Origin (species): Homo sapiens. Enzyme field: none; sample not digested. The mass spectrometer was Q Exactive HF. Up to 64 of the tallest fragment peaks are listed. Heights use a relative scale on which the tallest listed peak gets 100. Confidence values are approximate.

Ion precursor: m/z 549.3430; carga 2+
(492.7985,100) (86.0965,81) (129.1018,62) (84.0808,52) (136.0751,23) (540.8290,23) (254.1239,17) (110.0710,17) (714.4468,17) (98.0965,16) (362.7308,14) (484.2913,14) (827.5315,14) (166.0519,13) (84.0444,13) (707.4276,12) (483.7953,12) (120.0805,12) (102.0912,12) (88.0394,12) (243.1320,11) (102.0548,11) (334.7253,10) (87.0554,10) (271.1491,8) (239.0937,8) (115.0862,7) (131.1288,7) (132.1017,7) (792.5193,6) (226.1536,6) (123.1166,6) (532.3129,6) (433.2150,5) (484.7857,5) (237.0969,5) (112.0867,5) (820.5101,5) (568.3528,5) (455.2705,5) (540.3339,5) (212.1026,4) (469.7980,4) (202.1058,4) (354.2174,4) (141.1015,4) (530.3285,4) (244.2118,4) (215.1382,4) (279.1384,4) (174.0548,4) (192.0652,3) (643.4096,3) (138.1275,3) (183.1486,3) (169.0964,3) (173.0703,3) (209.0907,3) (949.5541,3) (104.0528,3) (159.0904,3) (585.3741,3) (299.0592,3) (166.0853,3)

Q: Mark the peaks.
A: y1+ +L (132.1017), y4+ +RLE (530.3285), y5+ +L (643.4096), y6+ +A (714.4468), y7+ +I (827.5315), b2+ +NR (271.1491), b4+ +IA (455.2705), b5+ +L (568.3528), b6++ +R (362.7308), b8++ +LE (483.7953), y2-H2O+ (243.1320), b2-NH3+ (254.1239), b6-NH3+ (707.4276), b6-NH3++ (354.2174), b7-NH3+ (820.5101), b8-NH3+ (949.5541), a1+ (87.0554), parent-H2O++ (540.3339), parent-NH3++ (540.8290), E-H2O immonium (84.0444), L/I immonium (86.0965), E immonium (102.0548), R-NH3 immonium (112.0867)

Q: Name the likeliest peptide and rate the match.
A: NRIALRLEL, probability 99%

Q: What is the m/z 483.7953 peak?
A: The m/z 483.7953 peak is b8++, meaning the first 8 residues (NRIALRLE), charge 2+.

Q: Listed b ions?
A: b2, b4, b5, b6 and b8.

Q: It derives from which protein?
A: Lactadherin (MFGE8, Q08431), residues 376 to 384.